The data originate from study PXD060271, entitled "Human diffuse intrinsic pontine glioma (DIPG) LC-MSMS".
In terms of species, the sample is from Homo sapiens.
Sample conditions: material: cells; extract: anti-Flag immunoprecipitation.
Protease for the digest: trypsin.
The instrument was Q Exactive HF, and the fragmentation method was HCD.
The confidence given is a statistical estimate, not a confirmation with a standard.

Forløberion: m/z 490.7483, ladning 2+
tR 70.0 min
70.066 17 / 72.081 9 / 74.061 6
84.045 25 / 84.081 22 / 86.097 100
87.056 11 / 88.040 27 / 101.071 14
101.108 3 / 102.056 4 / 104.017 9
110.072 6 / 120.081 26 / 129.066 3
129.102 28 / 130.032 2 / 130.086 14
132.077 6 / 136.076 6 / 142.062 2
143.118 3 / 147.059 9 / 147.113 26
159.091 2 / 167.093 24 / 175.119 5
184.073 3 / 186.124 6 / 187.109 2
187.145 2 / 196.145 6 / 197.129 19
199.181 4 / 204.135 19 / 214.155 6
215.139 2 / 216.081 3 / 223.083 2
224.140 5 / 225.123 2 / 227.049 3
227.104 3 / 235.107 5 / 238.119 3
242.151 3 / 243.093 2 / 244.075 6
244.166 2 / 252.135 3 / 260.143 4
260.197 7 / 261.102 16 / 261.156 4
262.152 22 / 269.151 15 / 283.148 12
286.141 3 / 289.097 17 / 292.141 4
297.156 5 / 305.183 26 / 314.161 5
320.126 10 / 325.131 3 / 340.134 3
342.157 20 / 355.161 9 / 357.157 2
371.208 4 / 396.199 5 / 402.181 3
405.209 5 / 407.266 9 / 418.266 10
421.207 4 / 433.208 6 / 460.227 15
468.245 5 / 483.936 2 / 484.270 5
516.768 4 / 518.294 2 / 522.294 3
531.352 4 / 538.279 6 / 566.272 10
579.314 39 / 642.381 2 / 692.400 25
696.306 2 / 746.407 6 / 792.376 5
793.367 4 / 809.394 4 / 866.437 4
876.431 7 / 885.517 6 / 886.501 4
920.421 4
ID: NC[Propionamide]IGDFLK
Posterior probability: 90%
Alternative assignments: none close
Modified residues: propionamide on C2
Molecular formula: C43H69N11O13S
Calculated mass: 979.4797 Da
Precursor error: +2.4 ppm
Matched intensity: 43%
Backbone bonds with an ion: 7 of 7
Species: Homo sapiens
Order taken from the database: none
Annotated peaks: 147.113 (y1) | 260.197 (y2) | 407.266 (y3) | 522.294 (y4) | 579.314 (y5) | 692.400 (y6) | 866.437 (y7) | 289.097 (b2) | 402.181 (b3) | 129.102 (y1-H2O) | 130.086 (y1-NH3) | 87.056 (a1) | 261.102 (a2) | 286.141 (int(IGD)) | 320.126 (int(GDF)) | 433.208 (int(IGDF)) | 84.081 (Imm-K-NH3) | 86.097 (Imm-L/I) | 88.040 (Imm-D) | 101.108 (Imm-K) | 120.081 (Imm-F)